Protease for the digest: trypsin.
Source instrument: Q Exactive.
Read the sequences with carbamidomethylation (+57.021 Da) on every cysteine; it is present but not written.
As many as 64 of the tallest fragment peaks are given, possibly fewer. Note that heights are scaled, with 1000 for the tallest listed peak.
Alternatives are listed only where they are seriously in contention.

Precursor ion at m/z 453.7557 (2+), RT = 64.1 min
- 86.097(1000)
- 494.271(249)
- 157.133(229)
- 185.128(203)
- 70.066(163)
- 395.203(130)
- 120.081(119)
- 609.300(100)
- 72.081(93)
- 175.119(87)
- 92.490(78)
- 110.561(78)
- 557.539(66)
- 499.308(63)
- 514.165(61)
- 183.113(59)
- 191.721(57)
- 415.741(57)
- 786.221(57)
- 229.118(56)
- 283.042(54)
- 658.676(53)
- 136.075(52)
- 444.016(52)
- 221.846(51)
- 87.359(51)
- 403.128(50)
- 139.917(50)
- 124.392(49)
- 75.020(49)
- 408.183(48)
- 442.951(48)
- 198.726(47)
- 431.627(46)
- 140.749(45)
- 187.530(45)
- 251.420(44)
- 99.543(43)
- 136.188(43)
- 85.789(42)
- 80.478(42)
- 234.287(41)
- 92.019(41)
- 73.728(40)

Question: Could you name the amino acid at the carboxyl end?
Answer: R = arginine.

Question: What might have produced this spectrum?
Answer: LAIDVGYR - 0.99

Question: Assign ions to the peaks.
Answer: 72.081 imm. V; 86.097 imm. L/I; 136.075 imm. Y; 157.133 a2; 175.119 y1; 185.128 b2; 229.118 ID internal; 395.203 y3; 494.271 y4; 609.300 y5

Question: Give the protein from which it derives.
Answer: NADP-dependent oxidoreductase domain-containing protein (LOC115587196, A0A671YWX9), residues 113 to 120.

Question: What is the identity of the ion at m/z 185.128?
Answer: What appears at m/z 185.128 is b2, namely the first 2 residues (LA), charge 1+.

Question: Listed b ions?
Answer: b2.